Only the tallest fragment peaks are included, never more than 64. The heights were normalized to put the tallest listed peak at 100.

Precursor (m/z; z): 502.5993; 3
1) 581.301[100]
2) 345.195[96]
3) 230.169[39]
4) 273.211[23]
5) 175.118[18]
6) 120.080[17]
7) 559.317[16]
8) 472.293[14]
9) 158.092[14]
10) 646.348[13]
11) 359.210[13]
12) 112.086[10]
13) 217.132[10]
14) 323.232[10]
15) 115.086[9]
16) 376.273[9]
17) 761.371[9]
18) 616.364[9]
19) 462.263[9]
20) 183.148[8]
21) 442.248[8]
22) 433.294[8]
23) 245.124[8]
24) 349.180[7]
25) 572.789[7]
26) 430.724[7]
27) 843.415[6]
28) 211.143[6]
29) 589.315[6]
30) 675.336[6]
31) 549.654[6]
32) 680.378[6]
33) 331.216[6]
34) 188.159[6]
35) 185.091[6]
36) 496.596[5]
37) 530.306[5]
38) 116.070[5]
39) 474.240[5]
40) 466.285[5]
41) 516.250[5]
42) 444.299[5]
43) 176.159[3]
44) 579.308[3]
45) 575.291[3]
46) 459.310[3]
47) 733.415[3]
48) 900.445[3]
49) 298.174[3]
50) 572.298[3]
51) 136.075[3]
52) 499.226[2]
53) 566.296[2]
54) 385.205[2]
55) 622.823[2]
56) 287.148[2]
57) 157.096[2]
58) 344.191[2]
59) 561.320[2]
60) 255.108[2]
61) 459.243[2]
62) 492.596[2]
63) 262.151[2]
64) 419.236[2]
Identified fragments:
175.118	y1 +R
262.151	y2 +S
349.180	y3 +S
462.263	y4 +L
559.317	y5 +P
646.348	y6 +S
761.371	y7 +D
459.243	y8++ +R
581.301	y10++ +PF
345.195	b1 +[TMT6plex]-D
442.248	b2 +P
589.315	b3 +F
430.724	b5++ +RD
474.240	b6++ +S
579.308	b8++ +PL
622.823	b9++ +S
158.092	y1-NH3
245.124	y2-NH3
900.445	y8-NH3
572.298	y10-H2O++
572.789	y10-NH3++
843.415	b5-NH3
561.320	a3
496.596	p-H2O+++
157.096	int. SP-CO
183.148	int. PL-CO
185.091	int. SP
211.143	int. PL
298.174	int. SPL
385.205	int. SPLS
516.250	int. PFRD
112.086	immonium R-NH3
120.080	immonium F
230.169	tag ion
Call: [TMT6plex]-DPFRDSPLSSR
Confidence: 0.99
Modified residues: a TMT 6/10/11-plex tag on the N-terminus | Formula: C62[13C]4H105N18[15N]O21 | Precursor mass error: -5.1 ppm | Backbone bonds with an ion: 10 of 10 | Observed mass: 1504.776 Da | Residues whose order the peaks leave open: none

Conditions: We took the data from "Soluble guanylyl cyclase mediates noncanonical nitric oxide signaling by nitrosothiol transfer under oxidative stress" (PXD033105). The study's record names Mus musculus and Rattus norvegicus. The digest was prepared with trypsin. Acquired on Q Exactive HF.